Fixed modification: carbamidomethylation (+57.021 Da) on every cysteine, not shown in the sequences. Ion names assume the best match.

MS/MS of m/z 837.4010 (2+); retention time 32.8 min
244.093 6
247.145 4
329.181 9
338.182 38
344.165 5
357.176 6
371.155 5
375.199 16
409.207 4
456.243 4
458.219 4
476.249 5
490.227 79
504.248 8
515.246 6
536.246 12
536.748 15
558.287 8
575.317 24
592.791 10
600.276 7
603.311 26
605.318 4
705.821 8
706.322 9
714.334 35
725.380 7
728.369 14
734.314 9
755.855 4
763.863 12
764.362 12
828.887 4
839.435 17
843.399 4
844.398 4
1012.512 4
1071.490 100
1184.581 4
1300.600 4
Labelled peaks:
1071.490 y8+
490.227 b4+
338.182 y2+
714.334 y11++
603.311 b5+
575.317 a5+
375.199 b3+
536.748 y8++ 13C
728.369 y5+
536.246 y8++
764.362 y12++ 13C
763.863 y12++
592.791 y9++
734.314 PMDKFD internal
706.322 y11-NH3++ 13C
705.821 y11-NH3++
600.276 y4+
244.093 QD internal
357.176 QDI internal
456.243 VQDI internal
247.145 b2+
828.887 p-NH3++
844.398 y6+ 13C
1184.581 y9+
843.399 y6+
Matches:
* FVQDIPMDKFDYR: 99%
Mods: none
Elemental formula: C77H112N18O22S
Precursor error: -2.7 ppm
Intensity explained: 83%
Backbone bonds with an ion: 9 of 12
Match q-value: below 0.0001
Residues the ladder does not order: P6-M7, F10-D11, Y12-R13

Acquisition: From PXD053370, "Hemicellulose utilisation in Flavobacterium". The sample was taken from Flavobacterium sp. F52. The sample: strain: DSM2064 (UW101); material: whole cells; medium: minimal A medium with glucose. The peptides result from digestion with trypsin. Spectra were acquired on Orbitrap Fusion.